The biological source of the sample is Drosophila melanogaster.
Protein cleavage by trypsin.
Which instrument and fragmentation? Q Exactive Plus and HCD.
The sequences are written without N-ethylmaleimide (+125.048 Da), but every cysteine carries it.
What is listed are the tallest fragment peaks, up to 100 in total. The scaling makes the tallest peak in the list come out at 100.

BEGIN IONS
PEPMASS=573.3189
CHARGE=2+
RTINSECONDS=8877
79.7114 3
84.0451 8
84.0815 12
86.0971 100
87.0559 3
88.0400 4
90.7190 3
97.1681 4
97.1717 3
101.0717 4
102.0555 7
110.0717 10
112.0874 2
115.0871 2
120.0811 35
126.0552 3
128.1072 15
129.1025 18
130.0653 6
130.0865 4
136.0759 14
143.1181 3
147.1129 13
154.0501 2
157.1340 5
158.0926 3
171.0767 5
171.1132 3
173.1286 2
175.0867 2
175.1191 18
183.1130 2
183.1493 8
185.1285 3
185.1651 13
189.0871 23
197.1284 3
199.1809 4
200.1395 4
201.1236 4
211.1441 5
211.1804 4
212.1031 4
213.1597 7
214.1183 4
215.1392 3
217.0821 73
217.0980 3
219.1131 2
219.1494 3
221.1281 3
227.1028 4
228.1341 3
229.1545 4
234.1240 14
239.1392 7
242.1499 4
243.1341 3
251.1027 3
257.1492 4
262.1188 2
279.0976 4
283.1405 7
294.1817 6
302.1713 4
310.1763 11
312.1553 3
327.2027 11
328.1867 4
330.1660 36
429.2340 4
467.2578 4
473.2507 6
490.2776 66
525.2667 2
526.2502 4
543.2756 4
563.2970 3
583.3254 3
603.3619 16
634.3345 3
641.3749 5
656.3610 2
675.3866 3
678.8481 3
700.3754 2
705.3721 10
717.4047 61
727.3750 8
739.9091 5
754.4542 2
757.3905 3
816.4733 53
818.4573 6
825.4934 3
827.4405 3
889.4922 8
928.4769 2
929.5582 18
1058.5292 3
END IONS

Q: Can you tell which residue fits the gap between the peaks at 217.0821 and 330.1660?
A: The spacing comes out at 113.0839. That corresponds to leucine or isoleucine (L/I), residue mass 113.0841.

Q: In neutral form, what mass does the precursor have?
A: Applying (m/z − 1.00728) × 2 yields 1144.623 Da.

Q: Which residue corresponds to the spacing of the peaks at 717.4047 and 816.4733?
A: Spacing 99.0686 -> valine (V), residue mass 99.0684.

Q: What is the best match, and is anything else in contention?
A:
1. SEIVNIPFAR: 99%

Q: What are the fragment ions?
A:
- 84.0451: imm(E-H2O)
- 86.0971: imm(L/I)
- 87.0559: imm(N)
- 102.0555: imm(E)
- 112.0874: imm(R-NH3)
- 120.0811: imm(F)
- 158.0926: y1-NH3+
- 175.1191: y1+
- 183.1493: int. IP-CO
- 185.1651: int. IV-CO
- 189.0871: a2+
- 200.1395: int. NI-CO
- 211.1441: int. IP
- 213.1597: int. IV
- 214.1183: int. VN
- 215.1392: int. EI-CO
- 217.0821: b2+
- 219.1131: int. FA
- 228.1341: int. NI
- 243.1341: int. EI
- 302.1713: a3+
- 312.1553: b3-H2O+
- 327.2027: int. IVN
- 330.1660: b3+
- 429.2340: b4+
- 473.2507: y4-NH3+
- 490.2776: y4+
- 525.2667: b5-H2O+
- 526.2502: b5-NH3+
- 543.2756: b5+
- 603.3619: y5+
- 656.3610: b6+
- 700.3754: y6-NH3+
- 717.4047: y6+
- 816.4733: y7+
- 929.5582: y8+